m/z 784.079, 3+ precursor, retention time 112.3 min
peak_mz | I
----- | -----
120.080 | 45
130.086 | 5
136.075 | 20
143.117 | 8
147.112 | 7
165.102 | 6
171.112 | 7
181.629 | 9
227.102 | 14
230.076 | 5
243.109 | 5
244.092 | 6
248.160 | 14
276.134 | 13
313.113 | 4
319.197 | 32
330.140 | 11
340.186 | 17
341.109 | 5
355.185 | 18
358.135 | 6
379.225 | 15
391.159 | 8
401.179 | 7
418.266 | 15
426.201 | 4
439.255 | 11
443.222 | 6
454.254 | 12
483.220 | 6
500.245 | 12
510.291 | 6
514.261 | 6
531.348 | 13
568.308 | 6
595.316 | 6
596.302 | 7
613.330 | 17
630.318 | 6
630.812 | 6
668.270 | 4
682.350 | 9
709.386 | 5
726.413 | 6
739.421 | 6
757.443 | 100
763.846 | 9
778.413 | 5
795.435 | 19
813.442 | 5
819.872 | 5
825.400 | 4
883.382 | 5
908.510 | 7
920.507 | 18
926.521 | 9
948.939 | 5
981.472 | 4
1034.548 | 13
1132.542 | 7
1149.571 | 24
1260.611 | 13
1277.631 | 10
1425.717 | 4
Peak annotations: y1 +K = 147.112, y2 +T = 248.160, y3 +A = 319.197, y4 +V = 418.266, y5 +L = 531.348, y7 +PE = 757.443, y7++ = 379.225, y8 +Y = 920.507, y9 +N = 1034.548, y10 +D = 1149.571, y11 +Q = 1277.631, b2 +VA = 171.112, b5 +SNQ = 500.245, b6 +I = 613.330, b7 +L = 726.413, b8 +S = 813.442, b9 +L = 926.521, y1-NH3 = 130.086, y10-NH3 = 1132.542, y11-NH3 = 1260.611, y11-H2O++ = 630.318, y11-NH3++ = 630.812, b5-NH3 = 483.220, b6-H2O = 595.316, b6-NH3 = 596.302, b7-NH3 = 709.386, b8-H2O = 795.435, b9-H2O = 908.510, a2 = 143.117, internal PE = 227.102, internal DN = 230.076, internal NQ = 243.109, internal QD = 244.092, internal FQ = 276.134, internal SNQ = 330.140, internal PEL = 340.186, internal QDN = 358.135, internal FQD = 391.159, internal ASNQ = 401.179, internal PELV = 439.255, internal SNQI = 443.222, internal PELVA = 510.291, F immonium = 120.080, Y immonium = 136.075
Proposed sequence: VASNQILSLFQDNYPELVATK
Confidence: 99%
Other candidates: none
PTMs: none | Calculated monoisotopic mass: 2349.2216 Da | Explained intensity: 82% | Bonds covered: 16 of 20 | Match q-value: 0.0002 | Precursor neutral mass: 2349.215 Da | Order taken from the database: V1-A2, S3-Q5, P15-E16

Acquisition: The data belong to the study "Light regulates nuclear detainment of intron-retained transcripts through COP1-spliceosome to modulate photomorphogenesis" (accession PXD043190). Organism: Arabidopsis thaliana. Sample details: genotype: DCS3 overexpression (HA tag); treatment: immunoprecipitation bait DCS3 (HA tag). The enzyme used for digestion was trypsin. Measured on Orbitrap Fusion (HCD).